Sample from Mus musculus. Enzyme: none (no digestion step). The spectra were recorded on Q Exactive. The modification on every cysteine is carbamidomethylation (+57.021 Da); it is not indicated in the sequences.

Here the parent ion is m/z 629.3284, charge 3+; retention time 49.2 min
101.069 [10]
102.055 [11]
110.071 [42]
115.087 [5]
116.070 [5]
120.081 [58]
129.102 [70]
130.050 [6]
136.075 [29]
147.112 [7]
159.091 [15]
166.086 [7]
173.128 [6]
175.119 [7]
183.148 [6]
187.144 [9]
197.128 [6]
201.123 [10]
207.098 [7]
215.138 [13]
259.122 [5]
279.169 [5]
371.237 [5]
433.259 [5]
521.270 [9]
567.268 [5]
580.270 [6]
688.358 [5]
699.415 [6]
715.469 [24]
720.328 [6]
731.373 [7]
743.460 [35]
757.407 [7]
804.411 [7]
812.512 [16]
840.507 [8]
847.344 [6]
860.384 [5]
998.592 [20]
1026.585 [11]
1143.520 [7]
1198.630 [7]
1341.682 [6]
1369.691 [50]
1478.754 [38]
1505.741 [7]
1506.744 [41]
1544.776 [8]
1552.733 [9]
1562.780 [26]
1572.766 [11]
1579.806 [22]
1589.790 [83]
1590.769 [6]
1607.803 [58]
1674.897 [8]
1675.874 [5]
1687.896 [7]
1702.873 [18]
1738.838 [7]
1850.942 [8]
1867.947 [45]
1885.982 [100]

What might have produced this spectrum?
IRTKPFPWGDGNHTLF 98%

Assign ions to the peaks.
* 110.071 = imm H
* 120.081 = imm F
* 159.091 = imm W
* 166.086 = y1
* 187.144 = internal TL-28
* 197.128 = internal TL-18
* 215.138 = internal TL
* 279.169 = y2
* 371.237 = b3
* 743.460 = b6
* 804.411 = b14^2
* 812.512 = a7
* 840.507 = b7
* 860.384 = y8
* 998.592 = a8
* 1026.585 = b8
* 1143.520 = y10
* 1198.630 = b10
* 1369.691 = b12
* 1478.754 = a13
* 1506.744 = b13
* 1579.806 = a14
* 1589.790 = b14-18
* 1590.769 = b14-17
* 1607.803 = b14
* 1702.873 = b15-18

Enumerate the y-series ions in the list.
y1, y2, y8 and y10.

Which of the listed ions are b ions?
b3, b6, b7, b8, b10, b12, b13 and b14.

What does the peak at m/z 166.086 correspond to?
Ion y1 is the peak at m/z 166.086: the last residue (F), charge 1+.